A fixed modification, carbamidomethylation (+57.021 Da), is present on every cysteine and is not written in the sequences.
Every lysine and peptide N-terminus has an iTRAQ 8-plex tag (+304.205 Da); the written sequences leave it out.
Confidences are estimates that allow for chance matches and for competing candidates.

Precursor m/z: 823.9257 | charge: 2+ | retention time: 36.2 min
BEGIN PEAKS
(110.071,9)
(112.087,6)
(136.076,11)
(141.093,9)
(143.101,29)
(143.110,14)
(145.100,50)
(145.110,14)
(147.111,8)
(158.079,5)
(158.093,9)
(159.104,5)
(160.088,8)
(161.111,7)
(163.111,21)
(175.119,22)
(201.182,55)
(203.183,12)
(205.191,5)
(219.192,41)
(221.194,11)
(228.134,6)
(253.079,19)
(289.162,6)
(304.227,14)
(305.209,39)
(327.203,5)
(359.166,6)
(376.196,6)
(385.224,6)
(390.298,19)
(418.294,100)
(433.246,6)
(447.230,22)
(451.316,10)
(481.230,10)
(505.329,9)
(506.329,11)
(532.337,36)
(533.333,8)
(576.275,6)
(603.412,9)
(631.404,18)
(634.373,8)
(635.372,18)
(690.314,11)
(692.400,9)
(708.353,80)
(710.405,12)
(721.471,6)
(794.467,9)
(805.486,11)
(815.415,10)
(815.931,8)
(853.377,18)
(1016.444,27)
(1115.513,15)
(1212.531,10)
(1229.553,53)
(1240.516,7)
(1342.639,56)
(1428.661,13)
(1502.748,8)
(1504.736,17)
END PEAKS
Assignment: INVYYNEASGGR - 0.99
Theoretical neutral mass: 1645.8367 Da
Explained intensity: 38%
Bond coverage: 10 of 11
Observed mass: 1645.837 Da
Residues the ladder does not order: none
Peak labels: 418.294: b1, 1229.553: y11, 532.337: b2, 1016.444: y9, 175.119: y1, 447.230: y5, 390.298: a1, 631.404: b3, 853.377: y8, 1115.513: y10, 136.076: Y immonium, 690.314: y7, 1212.531: y11-NH3, 815.415: p-NH3^2+, 794.467: b4, 603.412: a3, 158.093: y1-NH3, 576.275: y6, 289.162: y3, 112.087: R-NH3 immonium, 376.196: y4, 359.166: y4-NH3

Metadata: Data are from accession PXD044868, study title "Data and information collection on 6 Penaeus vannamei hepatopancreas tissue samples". This sample is of Penaeus vannamei origin. Experimental condition: material: hepatopancreas; treatment: white spot syndrome virus infection; time: 12 h post infection. Protease for the digest: trypsin. Recorded on Q Exactive HF.